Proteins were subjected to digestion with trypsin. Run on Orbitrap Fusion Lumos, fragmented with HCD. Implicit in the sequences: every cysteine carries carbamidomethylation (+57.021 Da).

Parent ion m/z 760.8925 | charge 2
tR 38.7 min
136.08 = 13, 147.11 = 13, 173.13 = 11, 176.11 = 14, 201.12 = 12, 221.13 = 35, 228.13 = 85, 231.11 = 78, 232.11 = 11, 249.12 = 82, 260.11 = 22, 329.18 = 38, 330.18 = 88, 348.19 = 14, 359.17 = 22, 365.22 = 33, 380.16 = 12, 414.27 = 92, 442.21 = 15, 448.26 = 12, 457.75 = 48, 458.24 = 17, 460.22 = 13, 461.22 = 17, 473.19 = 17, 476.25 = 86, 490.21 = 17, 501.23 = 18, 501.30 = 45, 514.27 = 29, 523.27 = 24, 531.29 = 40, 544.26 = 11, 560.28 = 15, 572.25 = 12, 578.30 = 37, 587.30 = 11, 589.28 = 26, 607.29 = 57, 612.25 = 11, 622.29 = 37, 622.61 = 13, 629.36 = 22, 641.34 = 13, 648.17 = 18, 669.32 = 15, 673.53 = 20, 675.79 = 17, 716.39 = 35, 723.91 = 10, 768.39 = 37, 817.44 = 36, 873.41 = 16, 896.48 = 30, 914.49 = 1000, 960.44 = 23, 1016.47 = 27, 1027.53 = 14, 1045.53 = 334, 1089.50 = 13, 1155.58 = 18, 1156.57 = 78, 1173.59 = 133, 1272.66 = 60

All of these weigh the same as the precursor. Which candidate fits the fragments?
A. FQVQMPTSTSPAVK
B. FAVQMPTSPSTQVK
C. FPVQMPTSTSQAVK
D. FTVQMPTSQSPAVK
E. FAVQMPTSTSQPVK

Answer: D, FTVQMPTSQSPAVK. b and y ions matched to peaks: 3 for A, 1 for B, 1 for C, 17 for D and 1 for E.

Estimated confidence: 0.99
Interpreted peaks:
| m/z | ion |
|---|---|
| 147.11 | y1 |
| 173.13 | internal TV-28 |
| 201.12 | internal TV |
| 221.13 | a2 |
| 228.13 | internal VQ |
| 231.11 | b2-18 |
| 232.11 | internal QM-28 |
| 249.12 | b2 |
| 260.11 | internal QM |
| 329.18 | internal TVQ |
| 330.18 | b3-18 |
| 348.19 | b3 |
| 359.17 | internal VQM |
| 414.27 | y4 |
| 448.26 | a4 |
| 457.75 | y9(2+) |
| 458.24 | b4-18 |
| 460.22 | internal TVQM |
| 476.25 | b4 |
| 501.23 | internal PTSQS |
| 501.30 | y5 |
| 514.27 | y10-18(2+) |
| 523.27 | y10(2+) |
| 578.30 | y11-18(2+) |
| 587.30 | y11(2+) |
| 589.28 | b5-18 |
| 607.29 | b5 |
| 629.36 | y6 |
| 716.39 | y7 |
| 817.44 | y8 |
| 896.48 | y9-18 |
| 914.49 | y9 |
| 1027.53 | y10-18 |
| 1045.53 | y10 |
| 1089.50 | b10-18 |
| 1155.58 | y11-18 |
| 1156.57 | y11-17 |
| 1173.59 | y11 |
| 1272.66 | y12 |